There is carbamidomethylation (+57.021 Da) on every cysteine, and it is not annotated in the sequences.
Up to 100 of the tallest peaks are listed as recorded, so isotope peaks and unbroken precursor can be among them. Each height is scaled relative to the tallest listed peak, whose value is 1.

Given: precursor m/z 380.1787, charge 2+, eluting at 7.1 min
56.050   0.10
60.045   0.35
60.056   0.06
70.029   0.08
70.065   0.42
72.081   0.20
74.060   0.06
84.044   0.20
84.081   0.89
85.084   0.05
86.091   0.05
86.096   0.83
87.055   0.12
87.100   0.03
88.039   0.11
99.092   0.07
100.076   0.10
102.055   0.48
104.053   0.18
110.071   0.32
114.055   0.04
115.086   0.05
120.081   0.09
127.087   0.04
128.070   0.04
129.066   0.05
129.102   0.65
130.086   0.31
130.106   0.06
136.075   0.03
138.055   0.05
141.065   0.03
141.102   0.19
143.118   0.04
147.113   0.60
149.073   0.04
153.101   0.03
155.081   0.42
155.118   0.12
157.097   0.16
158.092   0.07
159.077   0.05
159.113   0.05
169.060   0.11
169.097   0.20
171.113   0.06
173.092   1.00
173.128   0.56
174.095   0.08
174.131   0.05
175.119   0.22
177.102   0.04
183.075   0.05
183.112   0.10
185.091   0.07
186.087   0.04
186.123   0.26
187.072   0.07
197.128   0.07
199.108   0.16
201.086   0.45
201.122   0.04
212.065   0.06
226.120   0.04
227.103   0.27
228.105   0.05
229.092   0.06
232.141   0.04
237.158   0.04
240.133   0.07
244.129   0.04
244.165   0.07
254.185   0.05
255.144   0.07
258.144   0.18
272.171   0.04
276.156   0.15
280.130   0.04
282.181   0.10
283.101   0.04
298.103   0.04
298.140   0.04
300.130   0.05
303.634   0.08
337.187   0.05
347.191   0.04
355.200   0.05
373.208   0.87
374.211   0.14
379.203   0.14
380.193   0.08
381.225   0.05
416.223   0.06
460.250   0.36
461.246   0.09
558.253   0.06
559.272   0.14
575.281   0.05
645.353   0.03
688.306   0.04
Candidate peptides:
  AEADPEK - 99%
Mods: none
Molecular formula: C31H50N8O14
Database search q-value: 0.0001
Order not shown by the fragments: A1-E2, A3-D4
Interpreted peaks:
Imm-P: 70.065
Imm-E-H2O: 84.044
Imm-K-NH3: 84.081
Imm-K-NH3 M+1: 85.084
Imm-D: 88.039
Imm-E: 102.055
y1-H2O: 129.102
y1-NH3: 130.086
y1-H2O M+1: 130.106
y1: 147.113
a2: 173.092
a2 M+1: 174.095
b2-H2O: 183.075
b2: 201.086
a3: 244.129
y2-H2O: 258.144
y2: 276.156
y3-H2O: 355.200
y3: 373.208
y3 M+1: 374.211
y5: 559.272

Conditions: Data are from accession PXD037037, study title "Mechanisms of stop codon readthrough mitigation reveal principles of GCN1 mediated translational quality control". Species in the dataset: Caenorhabditis elegans and Homo sapiens. Worm lysates were used for GFP-Trap or UV-crosslinked biotinylated-probe mRNA pull-down. Bound proteins were digested on-bead with the iST kit (trypsin) and measured label-free on a Q Exactive HF. Digestion was done with trypsin. The peptide ions were fragmented by HCD; the mass spectrometer was Q Exactive HF.